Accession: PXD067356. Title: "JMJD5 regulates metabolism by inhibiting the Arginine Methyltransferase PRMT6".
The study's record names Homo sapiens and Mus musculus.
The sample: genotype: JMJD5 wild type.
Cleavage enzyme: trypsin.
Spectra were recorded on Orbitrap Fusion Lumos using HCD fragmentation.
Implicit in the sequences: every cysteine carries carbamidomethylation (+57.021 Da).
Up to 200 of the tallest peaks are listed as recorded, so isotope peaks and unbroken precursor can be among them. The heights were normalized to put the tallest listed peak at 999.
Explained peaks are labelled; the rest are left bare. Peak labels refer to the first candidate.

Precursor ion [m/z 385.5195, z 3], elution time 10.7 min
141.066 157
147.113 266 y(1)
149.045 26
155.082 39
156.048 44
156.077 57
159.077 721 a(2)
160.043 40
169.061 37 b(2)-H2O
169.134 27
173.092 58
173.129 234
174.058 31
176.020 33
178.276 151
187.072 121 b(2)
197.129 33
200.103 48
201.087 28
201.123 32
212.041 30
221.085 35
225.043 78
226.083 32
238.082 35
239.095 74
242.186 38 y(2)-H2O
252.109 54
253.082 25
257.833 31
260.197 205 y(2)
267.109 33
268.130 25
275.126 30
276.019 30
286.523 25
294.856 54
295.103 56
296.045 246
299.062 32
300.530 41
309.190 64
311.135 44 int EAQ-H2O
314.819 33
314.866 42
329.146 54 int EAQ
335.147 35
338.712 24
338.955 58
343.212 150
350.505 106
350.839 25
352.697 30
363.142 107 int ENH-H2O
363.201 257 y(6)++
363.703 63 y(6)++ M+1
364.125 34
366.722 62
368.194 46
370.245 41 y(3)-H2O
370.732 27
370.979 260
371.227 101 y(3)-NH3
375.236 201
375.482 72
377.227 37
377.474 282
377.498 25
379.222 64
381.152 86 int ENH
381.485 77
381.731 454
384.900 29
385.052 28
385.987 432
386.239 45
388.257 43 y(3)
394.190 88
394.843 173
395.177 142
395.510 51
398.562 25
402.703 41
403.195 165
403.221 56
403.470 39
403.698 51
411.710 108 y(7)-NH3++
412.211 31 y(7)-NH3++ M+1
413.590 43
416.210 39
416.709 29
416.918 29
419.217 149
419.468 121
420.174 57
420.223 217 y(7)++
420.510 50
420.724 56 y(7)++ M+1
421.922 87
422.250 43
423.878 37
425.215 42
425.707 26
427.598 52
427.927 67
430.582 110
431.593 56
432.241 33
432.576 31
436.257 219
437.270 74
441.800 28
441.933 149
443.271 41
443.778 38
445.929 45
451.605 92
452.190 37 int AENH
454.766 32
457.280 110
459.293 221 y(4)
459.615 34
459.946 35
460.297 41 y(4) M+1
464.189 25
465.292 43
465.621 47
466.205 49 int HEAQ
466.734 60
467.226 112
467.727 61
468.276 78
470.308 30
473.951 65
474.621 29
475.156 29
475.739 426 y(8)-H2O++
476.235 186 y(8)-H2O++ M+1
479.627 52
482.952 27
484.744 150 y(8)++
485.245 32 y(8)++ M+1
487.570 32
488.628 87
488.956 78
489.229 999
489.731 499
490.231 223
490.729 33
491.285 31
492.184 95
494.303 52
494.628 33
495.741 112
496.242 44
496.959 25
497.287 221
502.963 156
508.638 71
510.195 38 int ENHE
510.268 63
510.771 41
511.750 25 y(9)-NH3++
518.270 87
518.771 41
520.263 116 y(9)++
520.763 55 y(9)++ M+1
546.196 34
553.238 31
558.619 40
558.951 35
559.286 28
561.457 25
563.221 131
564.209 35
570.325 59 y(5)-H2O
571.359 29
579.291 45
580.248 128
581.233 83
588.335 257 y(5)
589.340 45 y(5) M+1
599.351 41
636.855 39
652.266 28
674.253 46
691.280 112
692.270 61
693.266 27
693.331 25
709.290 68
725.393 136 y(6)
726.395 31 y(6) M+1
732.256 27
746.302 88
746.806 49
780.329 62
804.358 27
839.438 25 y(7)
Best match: DAENHEAQLK
P(correct): 99%
Elemental formula: C47H75N15O19
Calculated monoisotopic mass: 1153.5364 Da
Precursor error: +0.3 ppm
Share of listed intensity explained: 26%
Protein's organism: Homo sapiens
Observed mass: 1153.537 Da